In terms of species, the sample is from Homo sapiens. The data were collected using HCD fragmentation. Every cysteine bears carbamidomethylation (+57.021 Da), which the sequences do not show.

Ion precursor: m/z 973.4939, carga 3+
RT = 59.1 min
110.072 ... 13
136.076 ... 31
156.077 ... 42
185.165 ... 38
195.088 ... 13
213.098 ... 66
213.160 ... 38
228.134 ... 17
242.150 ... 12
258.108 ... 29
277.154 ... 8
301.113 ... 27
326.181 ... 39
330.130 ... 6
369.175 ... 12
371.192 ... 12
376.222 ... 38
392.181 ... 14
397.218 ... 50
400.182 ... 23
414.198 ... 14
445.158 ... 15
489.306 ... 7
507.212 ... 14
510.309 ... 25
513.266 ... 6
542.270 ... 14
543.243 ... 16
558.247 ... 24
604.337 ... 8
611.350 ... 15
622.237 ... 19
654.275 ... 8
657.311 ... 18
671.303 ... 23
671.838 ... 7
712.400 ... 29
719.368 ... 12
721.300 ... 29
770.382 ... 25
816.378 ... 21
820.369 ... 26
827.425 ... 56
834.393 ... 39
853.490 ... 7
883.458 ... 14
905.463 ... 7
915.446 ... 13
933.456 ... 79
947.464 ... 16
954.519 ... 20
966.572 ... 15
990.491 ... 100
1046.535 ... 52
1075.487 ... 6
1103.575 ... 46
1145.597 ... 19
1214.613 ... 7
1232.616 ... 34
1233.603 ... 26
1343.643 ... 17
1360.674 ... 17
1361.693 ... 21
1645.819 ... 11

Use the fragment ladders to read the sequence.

With m/z 973.4939 and charge 3+, the precursor has a neutral mass of 2917.460 Da.

y-ion series, C-terminus onward, starting at 19.018 (water plus a proton):
y1 156.077: +137.059 = H
y2 213.098: +57.021 = G
y3 326.181: +113.083 = L/I
y4 397.218: +71.037 = A
y5 510.309: +113.091 = L/I
y6 611.350: +101.041 = T
y7 712.400: +101.050 = T
y8 827.425: +115.025 = D
y9 990.491: +163.066 = Y
y10 1103.575: +113.084 = L/I
y11 1232.616: +129.041 = E
y12 1360.674: +128.058 = Q
y? 1645.819: +285.145 = a gap that could be E + R, or V + W
Difference between MH+ and the last y ion: 1272.65 = a stretch of undetermined residues

Here is the b series, read from the N-terminus and starting from a proton (1.007):
b2 213.160: +212.153 = a gap that could be L/I + V
b3 376.222: +163.062 = Y
b4 489.306: +113.084 = L/I
b5 604.337: +115.031 = D
b6 719.368: +115.031 = D
b7 834.393: +115.025 = D
b8 933.456: +99.063 = V
b9 1046.535: +113.079 = L/I
b10 1145.597: +99.062 = V

Given the precursor mass, the b ion at 1145.597 and the y ion at 1645.819 break bonds that are 128.06 apart: Q

Sequence with mass gaps: [gap 212.153]YLDDDVLVQ[gap 285.145]QELYDTTLALGH. I and L are not distinguished.

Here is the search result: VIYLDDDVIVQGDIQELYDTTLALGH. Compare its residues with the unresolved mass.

212.153 = VI (calculated 212.152)
285.145 = GDI (calculated 285.132)
The peptide's calculated mass is 2917.460 Da.

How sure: confident
Ions assigned: 156.077 y1, 213.098 y2, 326.181 y3, 397.218 y4, 510.309 y5, 611.350 y6, 712.400 y7, 827.425 y8, 990.491 y9, 1103.575 y10, 1232.616 y11, 1360.674 y12, 1645.819 y15, 213.160 b2, 376.222 b3, 489.306 b4, 604.337 b5, 719.368 b6, 834.393 b7, 933.456 b8, 1046.535 b9, 1145.597 b10, 195.088 y2-H2O, 1214.613 y11-H2O, 1343.643 y12-NH3, 671.838 y12-H2O(2+), 816.378 b7-H2O, 915.446 b8-H2O, 185.165 a2, 905.463 a8, 228.134 internal VQ, 242.150 internal IQ, 258.108 internal QE, 277.154 internal IY, 301.113 internal QGD, 330.130 internal DDV, 371.192 internal IQE, 392.181 internal YLD, 400.182 internal VQGD, 414.198 internal QGDI, 445.158 internal DDDV, 507.212 internal YLDD, 110.072 immonium H, 136.076 immonium Y